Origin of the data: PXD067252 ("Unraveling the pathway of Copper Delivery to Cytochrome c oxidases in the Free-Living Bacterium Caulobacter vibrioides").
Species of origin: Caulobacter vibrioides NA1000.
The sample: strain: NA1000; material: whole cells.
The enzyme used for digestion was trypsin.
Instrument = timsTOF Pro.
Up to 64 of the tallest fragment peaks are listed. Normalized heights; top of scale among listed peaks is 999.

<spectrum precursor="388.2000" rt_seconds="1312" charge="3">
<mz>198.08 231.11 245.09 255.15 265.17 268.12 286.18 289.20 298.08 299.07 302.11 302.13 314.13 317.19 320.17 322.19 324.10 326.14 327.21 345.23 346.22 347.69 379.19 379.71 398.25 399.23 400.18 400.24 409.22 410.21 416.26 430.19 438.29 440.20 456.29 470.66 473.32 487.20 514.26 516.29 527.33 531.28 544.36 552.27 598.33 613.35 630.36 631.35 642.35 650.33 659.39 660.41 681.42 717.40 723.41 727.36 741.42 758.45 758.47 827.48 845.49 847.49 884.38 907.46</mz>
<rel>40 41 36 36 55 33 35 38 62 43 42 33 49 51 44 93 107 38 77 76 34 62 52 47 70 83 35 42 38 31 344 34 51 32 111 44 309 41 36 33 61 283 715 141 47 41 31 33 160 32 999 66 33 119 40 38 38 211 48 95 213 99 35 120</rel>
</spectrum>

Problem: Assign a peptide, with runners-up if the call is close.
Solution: ADMSVDAGLRK, probability 0.99

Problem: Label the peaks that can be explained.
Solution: 286.18: y2-NH3; 327.21: internal-GLR; 456.29: y4-NH3; 473.32: y4; 527.33: y5-NH3; 544.36: y5; 642.35: y6-NH3; 659.39: y6; 741.42: y7-NH3; 758.45: y7; 827.48: y8-H2O; 845.49: y8

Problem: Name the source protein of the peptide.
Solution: Uncharacterized protein CC_3663 (CC_3663, Q9A2A3), residues 17 to 27.